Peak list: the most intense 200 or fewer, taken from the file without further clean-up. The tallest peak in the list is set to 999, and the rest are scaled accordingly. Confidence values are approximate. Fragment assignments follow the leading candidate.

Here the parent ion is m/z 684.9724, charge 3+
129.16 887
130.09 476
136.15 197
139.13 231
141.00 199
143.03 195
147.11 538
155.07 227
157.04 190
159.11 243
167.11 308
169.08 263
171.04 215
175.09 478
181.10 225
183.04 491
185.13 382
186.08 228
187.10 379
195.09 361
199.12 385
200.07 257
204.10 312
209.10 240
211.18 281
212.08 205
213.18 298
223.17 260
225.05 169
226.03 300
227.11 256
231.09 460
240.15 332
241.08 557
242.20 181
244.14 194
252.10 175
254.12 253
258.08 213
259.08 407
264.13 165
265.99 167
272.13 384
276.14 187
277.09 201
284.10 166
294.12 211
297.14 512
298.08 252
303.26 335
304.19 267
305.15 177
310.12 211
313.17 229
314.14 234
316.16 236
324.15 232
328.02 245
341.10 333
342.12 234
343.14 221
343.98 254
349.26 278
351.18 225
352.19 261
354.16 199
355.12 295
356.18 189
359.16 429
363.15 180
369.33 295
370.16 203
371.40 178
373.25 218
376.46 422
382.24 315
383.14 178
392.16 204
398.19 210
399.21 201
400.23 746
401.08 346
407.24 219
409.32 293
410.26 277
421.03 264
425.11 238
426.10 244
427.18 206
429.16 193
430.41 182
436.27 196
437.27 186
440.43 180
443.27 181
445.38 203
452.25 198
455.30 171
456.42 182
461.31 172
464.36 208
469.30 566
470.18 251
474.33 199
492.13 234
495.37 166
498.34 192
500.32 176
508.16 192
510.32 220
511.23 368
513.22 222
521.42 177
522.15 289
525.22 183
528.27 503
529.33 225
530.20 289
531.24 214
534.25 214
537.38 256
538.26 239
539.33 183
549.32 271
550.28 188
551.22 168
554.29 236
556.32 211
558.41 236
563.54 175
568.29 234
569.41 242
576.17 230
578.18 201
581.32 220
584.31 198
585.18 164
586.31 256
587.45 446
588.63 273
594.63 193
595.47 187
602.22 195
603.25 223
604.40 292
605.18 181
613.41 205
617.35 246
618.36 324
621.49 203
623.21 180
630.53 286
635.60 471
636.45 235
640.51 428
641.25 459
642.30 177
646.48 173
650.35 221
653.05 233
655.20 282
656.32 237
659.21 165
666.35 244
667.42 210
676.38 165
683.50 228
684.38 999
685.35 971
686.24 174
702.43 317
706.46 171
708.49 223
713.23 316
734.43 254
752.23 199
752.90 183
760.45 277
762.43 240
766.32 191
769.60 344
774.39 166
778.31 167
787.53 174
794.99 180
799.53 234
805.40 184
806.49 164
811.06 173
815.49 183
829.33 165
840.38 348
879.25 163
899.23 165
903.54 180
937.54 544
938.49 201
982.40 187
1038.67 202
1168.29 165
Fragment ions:
mz,ion
147.11,y1
204.10,y2
303.26,y3
400.23,y4
528.27,y5
769.60,y7
840.38,y8
937.54,y9
469.30,y9++
259.08,b2
382.24,y4-H2O
241.08,b2-H2O
659.21,b6-H2O
231.09,a2
529.33,y5 13C
938.49,y9 13C
Ranked matches:
1) EESDSEEET[Phospho]PAQIKPVGK [40%]
2) EES[Phospho]DSEEETPAQIKPVGK [30%]
3) EESDS[Phospho]EEETPAQIKPVGK [25%]
The site of the modification is ambiguous.
Protein match: Treacle protein (Tcof1, O08784)
Precursor neutral mass: 2051.895 Da

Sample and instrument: This one is from Mus musculus. These spectra were measured on Orbitrap Fusion Lumos. Low-resolution MS/MS; allow 0.5 m/z on fragment masses.